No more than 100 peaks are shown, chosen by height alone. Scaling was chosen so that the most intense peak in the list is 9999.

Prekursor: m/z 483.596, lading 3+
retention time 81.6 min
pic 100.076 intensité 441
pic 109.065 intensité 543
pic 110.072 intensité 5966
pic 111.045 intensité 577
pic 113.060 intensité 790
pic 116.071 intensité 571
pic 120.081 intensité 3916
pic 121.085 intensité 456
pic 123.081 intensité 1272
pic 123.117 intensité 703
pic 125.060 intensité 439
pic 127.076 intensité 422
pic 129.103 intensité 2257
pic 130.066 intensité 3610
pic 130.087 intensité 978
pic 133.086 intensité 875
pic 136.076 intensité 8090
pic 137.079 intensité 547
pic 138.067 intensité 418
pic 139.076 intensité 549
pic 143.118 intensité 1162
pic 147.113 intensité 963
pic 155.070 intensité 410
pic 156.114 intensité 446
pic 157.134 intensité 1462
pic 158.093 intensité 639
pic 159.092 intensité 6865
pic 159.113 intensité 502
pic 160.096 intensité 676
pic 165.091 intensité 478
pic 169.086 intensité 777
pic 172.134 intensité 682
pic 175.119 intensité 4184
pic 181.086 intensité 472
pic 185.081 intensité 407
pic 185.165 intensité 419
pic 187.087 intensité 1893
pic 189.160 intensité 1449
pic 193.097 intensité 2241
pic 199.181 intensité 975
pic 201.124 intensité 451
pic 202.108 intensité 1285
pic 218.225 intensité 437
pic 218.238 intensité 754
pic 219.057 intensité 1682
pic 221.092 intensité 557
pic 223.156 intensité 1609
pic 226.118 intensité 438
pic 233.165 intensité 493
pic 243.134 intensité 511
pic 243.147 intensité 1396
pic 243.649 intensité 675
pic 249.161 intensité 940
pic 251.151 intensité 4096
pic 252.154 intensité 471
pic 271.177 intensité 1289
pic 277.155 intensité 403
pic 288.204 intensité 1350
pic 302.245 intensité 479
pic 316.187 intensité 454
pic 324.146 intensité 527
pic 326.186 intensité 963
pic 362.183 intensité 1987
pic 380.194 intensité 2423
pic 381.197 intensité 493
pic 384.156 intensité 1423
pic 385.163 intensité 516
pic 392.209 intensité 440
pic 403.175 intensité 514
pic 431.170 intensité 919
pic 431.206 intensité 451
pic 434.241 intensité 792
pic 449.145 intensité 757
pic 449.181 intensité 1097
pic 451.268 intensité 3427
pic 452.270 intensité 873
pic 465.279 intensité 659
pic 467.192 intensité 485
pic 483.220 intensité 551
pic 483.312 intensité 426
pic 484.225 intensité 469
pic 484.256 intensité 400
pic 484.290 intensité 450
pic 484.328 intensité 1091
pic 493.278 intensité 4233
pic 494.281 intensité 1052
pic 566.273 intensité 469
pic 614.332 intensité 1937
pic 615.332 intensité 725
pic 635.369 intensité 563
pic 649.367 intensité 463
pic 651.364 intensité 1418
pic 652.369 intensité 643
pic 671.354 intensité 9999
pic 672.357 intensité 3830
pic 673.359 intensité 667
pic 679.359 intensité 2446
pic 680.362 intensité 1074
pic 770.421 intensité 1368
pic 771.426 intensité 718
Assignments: 175.119 -> y1 +R, 288.204 -> y2 +I, 451.268 -> y3 +Y, 614.332 -> y4 +Y, 671.354 -> y5 +G, 770.421 -> y6 +V, 251.151 -> b2 +HL, 380.194 -> b3 +E, 493.278 -> b4 +L, 679.359 -> b5 +W, 158.093 -> y1-NH3, 271.177 -> y2-NH3, 434.241 -> y3-NH3, 362.183 -> b3-H2O, 223.156 -> a2, 651.364 -> a5, 193.097 -> internal GY-CO, 221.092 -> internal GY, 243.134 -> internal LE, 249.161 -> internal YI-CO, 277.155 -> internal YI, 384.156 -> internal GYY, 110.072 -> imm. H, 136.076 -> imm. Y, 159.092 -> imm. W, 137.079 -> imm. Y isotope, 160.096 -> imm. W isotope, 252.154 -> b2 isotope, 381.197 -> b3 isotope, 385.163 -> internal GYY isotope, 452.270 -> y3 isotope, 494.281 -> b4 isotope, 615.332 -> y4 isotope, 652.369 -> a5 isotope, 672.357 -> y5 isotope, 673.359 -> y5 2nd isotope, 680.362 -> b5 isotope, 771.426 -> y6 isotope
Putative IDs:
#1 HLELWVGYYIR [near certain, 99%]
Modified residues: none; Theoretical neutral mass: 1447.7612 Da; Share of listed intensity explained: 62%; Backbone bonds with an ion: 9 of 10; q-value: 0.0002; Protein match: Phosphatidylinositol-3,5-bisphosphate 3-phosphatase MTMR2 (MTMR2, Q13614); Order taken from the database: H1-L2

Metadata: Sample: Homo sapiens. The sample: strain: U2OS; material: cells; treatment: MG132 (proteasome inhibitor); dose: 10 µM; time: 4 h; medium: DMEM with 10% fetal bovine serum; extract: diGly (K-ε-GG) antibody enrichment; fraction: pool P1. Enzymatic digestion was performed using trypsin. For these measurements the instrument was Q Exactive and fragmentation was done by HCD.